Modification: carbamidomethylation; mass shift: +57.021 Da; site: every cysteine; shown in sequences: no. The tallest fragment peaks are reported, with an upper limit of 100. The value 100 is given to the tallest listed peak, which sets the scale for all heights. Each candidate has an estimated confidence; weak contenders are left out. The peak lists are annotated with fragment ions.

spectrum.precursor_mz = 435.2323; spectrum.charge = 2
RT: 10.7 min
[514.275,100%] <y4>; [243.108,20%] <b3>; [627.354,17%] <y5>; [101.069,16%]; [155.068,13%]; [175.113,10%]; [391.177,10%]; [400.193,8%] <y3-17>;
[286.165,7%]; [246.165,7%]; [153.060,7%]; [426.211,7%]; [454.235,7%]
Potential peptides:
- GGQIPNQR [0.90]
Modified residues: none | Formula: C35H60N14O12 | Calculated monoisotopic mass: 868.4515 Da | Precursor mass error: -1.7 ppm | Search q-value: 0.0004 | Residues the ladder does not order: G1-Q3, P5-R8

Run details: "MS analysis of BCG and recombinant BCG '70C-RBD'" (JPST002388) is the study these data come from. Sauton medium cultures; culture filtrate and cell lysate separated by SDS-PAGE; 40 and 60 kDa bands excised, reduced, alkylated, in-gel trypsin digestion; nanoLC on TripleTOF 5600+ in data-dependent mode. Experimental condition: organism: Mycobacterium bovis BCG; medium: Sauton medium; extract: SDS-PAGE gel band, in-gel trypsin digest. Protein cleavage by trypsin. The experiment used TripleTOF 5600 as its mass spectrometer.